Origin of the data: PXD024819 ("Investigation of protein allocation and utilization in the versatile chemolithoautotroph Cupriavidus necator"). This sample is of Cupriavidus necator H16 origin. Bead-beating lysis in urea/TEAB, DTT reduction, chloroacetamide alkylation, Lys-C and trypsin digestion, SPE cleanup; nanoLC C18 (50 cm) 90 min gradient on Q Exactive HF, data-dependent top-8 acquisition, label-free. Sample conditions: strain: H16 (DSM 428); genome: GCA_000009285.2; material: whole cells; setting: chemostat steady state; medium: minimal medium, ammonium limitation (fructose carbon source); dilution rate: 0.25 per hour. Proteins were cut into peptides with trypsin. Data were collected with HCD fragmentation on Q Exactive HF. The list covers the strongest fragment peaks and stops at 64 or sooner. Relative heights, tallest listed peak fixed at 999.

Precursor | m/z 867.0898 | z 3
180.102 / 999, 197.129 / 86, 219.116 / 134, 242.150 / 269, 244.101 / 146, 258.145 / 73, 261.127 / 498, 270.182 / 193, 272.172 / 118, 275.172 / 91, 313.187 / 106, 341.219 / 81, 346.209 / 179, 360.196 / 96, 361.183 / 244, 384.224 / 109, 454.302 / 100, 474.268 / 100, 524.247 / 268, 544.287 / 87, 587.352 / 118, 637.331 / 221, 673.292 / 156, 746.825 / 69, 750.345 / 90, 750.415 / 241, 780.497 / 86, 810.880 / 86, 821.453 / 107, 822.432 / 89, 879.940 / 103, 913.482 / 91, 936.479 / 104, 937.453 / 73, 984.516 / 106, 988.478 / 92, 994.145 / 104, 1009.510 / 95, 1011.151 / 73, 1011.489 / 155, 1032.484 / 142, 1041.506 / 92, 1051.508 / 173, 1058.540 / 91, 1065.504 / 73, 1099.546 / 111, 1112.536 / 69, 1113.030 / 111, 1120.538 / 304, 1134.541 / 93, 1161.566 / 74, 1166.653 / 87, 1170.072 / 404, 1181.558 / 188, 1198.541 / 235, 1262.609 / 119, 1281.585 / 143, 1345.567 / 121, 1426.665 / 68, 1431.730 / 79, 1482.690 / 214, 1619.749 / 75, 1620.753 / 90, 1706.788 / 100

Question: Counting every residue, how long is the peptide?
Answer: 22 residues in total.

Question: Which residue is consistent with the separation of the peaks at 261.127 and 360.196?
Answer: That is a gap of 99.069, so it matches valine (V) (residue mass 99.068).

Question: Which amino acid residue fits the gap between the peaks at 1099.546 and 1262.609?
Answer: A residue mass of 163.063, that of tyrosine (Y), matches the observed gap of 163.063.

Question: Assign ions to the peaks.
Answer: 275.172 -> y(2); 346.209 -> y(3); 474.268 -> y(4); 587.352 -> y(5); 750.415 -> y(6); 913.482 -> y(7); 984.516 -> y(8); 1099.546 -> y(9); 1262.609 -> y(10); 1482.690 -> y(12); 1619.749 -> y(13); 1706.788 -> y(14); 1041.506 -> y(17)(2+); 1120.538 -> y(19)(2+); 1170.072 -> y(20)(2+); 261.127 -> b(2); 360.196 -> b(3); 258.145 -> y(2)-NH3; 1161.566 -> y(20)-NH3(2+); 197.129 -> b(2)-CH4SO; 313.187 -> int LQA; 1620.753 -> y(13) 13C

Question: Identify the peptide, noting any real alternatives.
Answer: IM(ox)VGTYVLSHGYYDAYYLQAQK 99%
Probably mixed in: AVAFM(ox)M(ox)DDALLYGER, charge 2, m/z 867.40; its peaks: 242.150 -> b(3); 361.183 -> y(3); 524.247 -> y(4); 637.331 -> y(5); 821.453 -> y(7); 936.479 -> y(8); 1051.508 -> y(9); 1198.541 -> y(10)